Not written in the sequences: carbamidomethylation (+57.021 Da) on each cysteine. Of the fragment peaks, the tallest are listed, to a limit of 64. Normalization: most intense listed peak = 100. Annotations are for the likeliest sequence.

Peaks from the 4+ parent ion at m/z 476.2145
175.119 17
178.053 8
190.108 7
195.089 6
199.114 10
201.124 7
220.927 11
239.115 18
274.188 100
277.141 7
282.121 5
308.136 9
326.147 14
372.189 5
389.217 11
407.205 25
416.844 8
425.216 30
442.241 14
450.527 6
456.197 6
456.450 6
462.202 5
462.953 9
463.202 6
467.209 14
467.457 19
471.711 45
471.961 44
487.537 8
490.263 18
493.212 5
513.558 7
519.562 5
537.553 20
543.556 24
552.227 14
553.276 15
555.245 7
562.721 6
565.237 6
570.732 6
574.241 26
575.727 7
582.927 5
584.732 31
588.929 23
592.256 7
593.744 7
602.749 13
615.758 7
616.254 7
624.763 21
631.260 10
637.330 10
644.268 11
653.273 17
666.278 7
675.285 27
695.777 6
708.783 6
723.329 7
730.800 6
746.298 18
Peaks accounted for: no ion series assigned
Peptide call: not identified
Precursor neutral mass: 1900.829 Da

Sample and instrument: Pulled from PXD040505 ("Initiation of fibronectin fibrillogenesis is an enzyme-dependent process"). The biological material was derived from Homo sapiens. The proteins had been digested by trypsin. How were the ions fragmented? By HCD.